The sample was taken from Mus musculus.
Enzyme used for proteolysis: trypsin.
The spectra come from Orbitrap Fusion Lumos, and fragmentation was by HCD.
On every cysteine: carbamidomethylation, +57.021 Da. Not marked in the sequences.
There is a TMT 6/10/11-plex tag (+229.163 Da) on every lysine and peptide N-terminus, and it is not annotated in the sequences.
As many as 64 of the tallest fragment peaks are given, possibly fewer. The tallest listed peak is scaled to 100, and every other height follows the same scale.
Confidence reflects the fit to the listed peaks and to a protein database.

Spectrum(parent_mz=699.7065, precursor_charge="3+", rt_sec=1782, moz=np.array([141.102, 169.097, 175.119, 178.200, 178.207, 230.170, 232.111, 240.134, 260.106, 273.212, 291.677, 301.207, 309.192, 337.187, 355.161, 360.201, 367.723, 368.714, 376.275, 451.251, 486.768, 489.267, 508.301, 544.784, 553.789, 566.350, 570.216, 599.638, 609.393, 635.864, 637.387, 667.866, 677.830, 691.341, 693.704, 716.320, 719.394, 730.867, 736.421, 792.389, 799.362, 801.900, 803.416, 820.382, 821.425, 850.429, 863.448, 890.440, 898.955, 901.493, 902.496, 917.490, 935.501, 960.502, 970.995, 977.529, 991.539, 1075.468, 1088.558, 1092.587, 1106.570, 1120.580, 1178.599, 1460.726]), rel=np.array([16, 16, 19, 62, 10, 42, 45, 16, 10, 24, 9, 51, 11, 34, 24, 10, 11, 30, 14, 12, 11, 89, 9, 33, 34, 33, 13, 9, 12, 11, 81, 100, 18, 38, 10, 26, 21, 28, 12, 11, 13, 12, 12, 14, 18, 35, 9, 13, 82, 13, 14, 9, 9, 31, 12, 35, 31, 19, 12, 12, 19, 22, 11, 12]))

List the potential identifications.
#1 APPAAPAADEPGSPGGPPRR | 99%

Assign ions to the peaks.
141.102 -> int(PA-CO), 169.097 -> int(PA), 175.119 -> y1, 230.170 -> whole tag, 240.134 -> int(PAA), 273.212 -> a1, 291.677 -> y5^2, 301.207 -> b1, 337.187 -> int(PPAA), 355.161 -> int(PAAD), 360.201 -> y7-NH3^2, 368.714 -> y7^2, 489.267 -> y10^2, 508.301 -> y4-NH3, 544.784 -> y11-H2O^2, 553.789 -> y11^2, 566.350 -> b4, 599.638 -> y19^3, 609.393 -> a5, 637.387 -> b5, 693.704 -> prec-H2O^3, 719.394 -> y7-NH3, 730.867 -> y15^2, 736.421 -> y7, 801.900 -> y17^2, 850.429 -> y18^2, 863.448 -> y9-NH3, 890.440 -> y19-NH3^2, 898.955 -> y19^2, 960.502 -> y10-NH3, 977.529 -> y10, 991.539 -> b9, 1088.558 -> y11-H2O, 1092.587 -> a10, 1106.570 -> y11, 1120.580 -> b10, 1460.726 -> y15